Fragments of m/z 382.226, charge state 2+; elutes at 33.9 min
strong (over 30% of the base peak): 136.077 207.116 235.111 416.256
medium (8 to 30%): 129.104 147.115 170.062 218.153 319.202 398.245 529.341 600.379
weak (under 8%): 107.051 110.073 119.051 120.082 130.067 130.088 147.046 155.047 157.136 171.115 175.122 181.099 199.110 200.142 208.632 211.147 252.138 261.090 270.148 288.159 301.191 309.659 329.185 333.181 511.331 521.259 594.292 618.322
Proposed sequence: YAIPTAK
Match confidence: very strong
Modifications: none | Molecular formula: C36H58N8O10 | Theoretical neutral mass: 762.4276 Da | Intensity explained: 83% | Residues whose order the peaks leave open: none
Explained peaks: y1 = 147.12; y2 = 218.15; y3 = 319.20; y4 = 416.26; y4^2 = 208.63; y5 = 529.34; y6 = 600.38; b2 = 235.11; y1-H2O = 129.10; y1-NH3 = 130.09; y2-H2O = 200.14; y3-H2O = 301.19; y4-H2O = 398.25; y5-H2O = 511.33; a2 = 207.12; int PT-CO = 171.12; int PT-H2O = 181.10; int PT = 199.11; int IP = 211.15; int PTA-H2O = 252.14; int PTA = 270.15; imm. Y = 136.08

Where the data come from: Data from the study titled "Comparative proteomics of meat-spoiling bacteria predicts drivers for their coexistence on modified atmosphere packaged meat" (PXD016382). The sample: material: bacterial cells; medium: meat simulation medium; time: exponential growth phase. Protease used: trypsin. These are HCD spectra acquired on Q Exactive HF-X.